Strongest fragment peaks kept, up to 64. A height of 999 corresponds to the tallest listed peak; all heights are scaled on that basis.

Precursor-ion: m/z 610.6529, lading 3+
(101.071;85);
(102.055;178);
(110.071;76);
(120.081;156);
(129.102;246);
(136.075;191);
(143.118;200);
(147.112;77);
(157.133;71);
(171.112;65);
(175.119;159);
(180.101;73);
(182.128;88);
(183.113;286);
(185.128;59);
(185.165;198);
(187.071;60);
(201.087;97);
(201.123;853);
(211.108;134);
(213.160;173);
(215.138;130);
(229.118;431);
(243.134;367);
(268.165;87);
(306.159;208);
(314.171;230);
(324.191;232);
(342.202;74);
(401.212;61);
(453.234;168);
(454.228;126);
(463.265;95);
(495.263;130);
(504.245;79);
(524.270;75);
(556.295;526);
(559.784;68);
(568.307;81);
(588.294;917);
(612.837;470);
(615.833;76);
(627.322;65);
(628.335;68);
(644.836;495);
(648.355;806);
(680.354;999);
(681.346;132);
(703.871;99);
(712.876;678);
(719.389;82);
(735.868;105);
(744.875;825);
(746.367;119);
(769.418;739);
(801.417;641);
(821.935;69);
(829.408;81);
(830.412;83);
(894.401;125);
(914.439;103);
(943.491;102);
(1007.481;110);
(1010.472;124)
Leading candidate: EVLEALGEVM(+15.99)VSRPRE
P(correct): 0.99
Modifications: oxidation on M10
Elemental formula: C77H132N22O27S
Error: +0.9 ppm
Explained intensity: 77%
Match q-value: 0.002
Neutral mass: 1828.937 Da
Fragment ions:
(101.071;85) <n/a>;
(102.055;178) <a1>;
(110.071;76) <n/a>;
(120.081;156) <n/a>;
(129.102;246) <n/a>;
(136.075;191) <n/a>;
(143.118;200) <internal LG-CO>;
(147.112;77) <n/a>;
(157.133;71) <internal AL-CO>;
(171.112;65) <internal LG>;
(175.119;159) <n/a>;
(180.101;73) <n/a>;
(182.128;88) <n/a>;
(183.113;286) <n/a>;
(185.128;59) <internal AL>;
(185.165;198) <internal VL-CO>;
(187.071;60) <internal GE>;
(201.087;97) <internal EA>;
(201.123;853) <a2>;
(211.108;134) <b2-H2O>;
(213.160;173) <internal VL>;
(215.138;130) <internal LE-CO>;
(229.118;431) <b2>;
(243.134;367) <internal LE>;
(268.165;87) <n/a>;
(306.159;208) <n/a>;
(314.171;230) <internal LEA>;
(324.191;232) <b3-H2O>;
(342.202;74) <b3>;
(401.212;61) <y3>;
(453.234;168) <b4-H2O>;
(454.228;126) <n/a>;
(463.265;95) <y8-CH4SO++>;
(495.263;130) <y8++>;
(504.245;79) <n/a>;
(524.270;75) <b5-H2O>;
(556.295;526) <y10-CH4SO++>;
(559.784;68) <y9++>;
(568.307;81) <n/a>;
(588.294;917) <y10++>;
(612.837;470) <y11-CH4SO++>;
(615.833;76) <n/a>;
(627.322;65) <y5-NH3>;
(628.335;68) <n/a>;
(644.836;495) <y11++>;
(648.355;806) <y12-CH4SO++>;
(680.354;999) <y12++>;
(681.346;132) <n/a>;
(703.871;99) <n/a>;
(712.876;678) <y13-CH4SO++>;
(719.389;82) <n/a>;
(735.868;105) <y13-H2O++>;
(744.875;825) <y13++>;
(746.367;119) <n/a>;
(769.418;739) <y14-CH4SO++>;
(801.417;641) <y14++>;
(821.935;69) <n/a>;
(829.408;81) <n/a>;
(830.412;83) <n/a>;
(894.401;125) <n/a>;
(914.439;103) <n/a>;
(943.491;102) <n/a>;
(1007.481;110) <n/a>;
(1010.472;124) <n/a>

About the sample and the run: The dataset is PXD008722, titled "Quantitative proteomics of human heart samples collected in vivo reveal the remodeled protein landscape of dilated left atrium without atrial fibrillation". This one is from Homo sapiens. Experimental condition: material: right atrium biopsy; clinical group: mitral valve regurgitation; fraction: 8. Cleavage enzyme: trypsin. Which instrument and fragmentation? Q Exactive and HCD.